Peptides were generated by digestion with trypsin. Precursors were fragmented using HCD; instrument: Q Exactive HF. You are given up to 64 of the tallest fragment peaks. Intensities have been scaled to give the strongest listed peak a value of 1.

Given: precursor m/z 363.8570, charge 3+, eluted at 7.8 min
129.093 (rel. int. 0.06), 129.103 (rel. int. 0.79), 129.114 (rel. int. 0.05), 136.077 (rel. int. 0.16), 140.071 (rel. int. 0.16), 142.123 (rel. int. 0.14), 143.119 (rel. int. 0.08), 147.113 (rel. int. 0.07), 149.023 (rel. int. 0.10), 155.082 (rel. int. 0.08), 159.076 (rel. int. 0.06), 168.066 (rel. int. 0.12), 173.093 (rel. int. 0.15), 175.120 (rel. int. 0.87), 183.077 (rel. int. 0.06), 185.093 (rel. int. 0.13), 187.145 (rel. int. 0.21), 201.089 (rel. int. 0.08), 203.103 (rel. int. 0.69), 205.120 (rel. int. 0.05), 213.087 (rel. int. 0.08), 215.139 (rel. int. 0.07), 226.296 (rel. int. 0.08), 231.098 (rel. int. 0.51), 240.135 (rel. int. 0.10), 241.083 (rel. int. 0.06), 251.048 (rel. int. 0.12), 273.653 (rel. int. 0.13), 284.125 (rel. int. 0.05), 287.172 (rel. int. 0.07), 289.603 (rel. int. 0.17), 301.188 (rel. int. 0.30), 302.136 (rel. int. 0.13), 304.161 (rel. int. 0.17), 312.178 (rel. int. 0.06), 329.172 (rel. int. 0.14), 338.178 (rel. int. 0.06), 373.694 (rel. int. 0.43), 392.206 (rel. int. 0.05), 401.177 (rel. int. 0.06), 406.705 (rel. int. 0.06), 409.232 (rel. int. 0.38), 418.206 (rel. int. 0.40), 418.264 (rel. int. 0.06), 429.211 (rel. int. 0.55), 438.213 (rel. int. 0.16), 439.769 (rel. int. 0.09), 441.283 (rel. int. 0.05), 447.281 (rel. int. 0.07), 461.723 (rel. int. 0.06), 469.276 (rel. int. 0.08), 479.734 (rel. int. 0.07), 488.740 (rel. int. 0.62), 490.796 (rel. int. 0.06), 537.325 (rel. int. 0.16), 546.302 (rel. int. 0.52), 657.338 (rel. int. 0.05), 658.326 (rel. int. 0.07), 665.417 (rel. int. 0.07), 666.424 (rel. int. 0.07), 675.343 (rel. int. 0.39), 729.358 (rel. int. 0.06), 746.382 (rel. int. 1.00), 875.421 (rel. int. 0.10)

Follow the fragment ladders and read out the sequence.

With a charge of 3+, the precursor at m/z 363.8570 amounts to 1088.549 Da as a neutral molecule.

We read the y series from the C-terminus, starting from water plus a proton (19.018):
y1 175.120: +156.102 = R
y2 304.161: +129.041 = E
y3 418.206: +114.045 = N
y4 546.302: +128.096 = K
y5 675.343: +129.041 = E
y6 746.382: +71.039 = A
y7 875.421: +129.039 = E
From the final y ion to the full peptide (MH+): 214.14 = possibly L/I + T (order not shown)

Together the steps give <gap 214.14>EAEKNER, with each open stretch written as its mass.

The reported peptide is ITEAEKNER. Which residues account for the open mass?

IT weighs 214.132, for the gap of 214.14.
Its calculated mass is 1088.546 Da, and the precursor gives 1088.549.

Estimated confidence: 0.99
Peaks accounted for:
y1+: 175.120
y2+: 304.161
y3+: 418.206
y4+: 546.302
y4++: 273.653
y5+: 675.343
y5++: 338.178
y6+: 746.382
y6++: 373.694
y7+: 875.421
y7++: 438.213
y8++: 488.740
b2+: 215.139
y3-NH3+: 401.177
y5-H2O+: 657.338
y5-NH3+: 658.326
y5-H2O++: 329.172
y6-NH3+: 729.358
y7-H2O++: 429.211
y8-H2O++: 479.734
a2+: 187.145
EA-CO internal: 173.093
EA-H2O internal: 183.077
EA internal: 201.089
TE-CO internal: 203.103
TE-H2O internal: 213.087
TE internal: 231.098
TEA-H2O internal: 284.125
TEA internal: 302.136
immonium R: 129.114